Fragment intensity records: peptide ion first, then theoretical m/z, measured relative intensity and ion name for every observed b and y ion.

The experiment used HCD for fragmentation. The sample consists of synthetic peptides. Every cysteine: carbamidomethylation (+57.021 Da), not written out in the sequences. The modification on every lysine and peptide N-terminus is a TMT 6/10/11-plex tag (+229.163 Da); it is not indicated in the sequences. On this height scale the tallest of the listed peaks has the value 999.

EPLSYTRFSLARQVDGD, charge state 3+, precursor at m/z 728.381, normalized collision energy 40
{134.045, 100} y1
{191.066, 140} y2
{306.093, 60} y3
{359.213, 999} b1
{456.266, 220} b2
{538.801, 140} b7++
{569.350, 330} b3
{655.851, 130} b9++
{656.382, 549} b4
{689.321, 50} y6
{712.393, 200} b10++
{747.911, 230} b11++
{760.358, 130} y7
{807.897, 60} y14++
{819.445, 180} b5
{825.962, 100} b12++
{873.442, 90} y8
{912.966, 480} y16++
{920.493, 130} b6
{960.474, 180} y9
{1107.543, 180} y10

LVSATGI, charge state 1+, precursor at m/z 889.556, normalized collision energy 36
{290.171, 60} y3
{343.254, 879} b1
{442.323, 999} b2
{529.355, 609} b3
{600.392, 709} b4
{701.440, 719} b5
{758.461, 380} b6

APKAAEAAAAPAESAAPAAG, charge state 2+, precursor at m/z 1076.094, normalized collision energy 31
{147.076, 20} y2
{218.114, 50} y3
{301.207, 110} b1
{315.166, 779} y4
{386.203, 170} y5
{655.895, 999} b10++
{704.422, 20} b11++
{739.940, 140} b12++
{755.518, 40} b3
{804.461, 300} b13++
{826.555, 50} b4
{841.405, 70} y10
{847.978, 270} b14++
{883.496, 340} b15++
{897.592, 40} b5
{912.442, 10} y11
{919.015, 480} b16++
{1003.060, 40} b18++
{1026.635, 70} b6
{1038.578, 10} b19++
{1097.672, 80} b7
{1168.709, 120} b8
{1239.746, 230} b9
{1310.783, 470} b10
{1478.873, 20} b12
{1607.916, 20} b13
{1765.985, 20} b15
{1837.022, 40} b16

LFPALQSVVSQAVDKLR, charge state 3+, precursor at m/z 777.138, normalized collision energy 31
{323.234, 999} y3++
{343.254, 333} b1
{490.323, 666} b2
{920.546, 999} y15++
{994.081, 666} y16++
{1145.684, 333} y8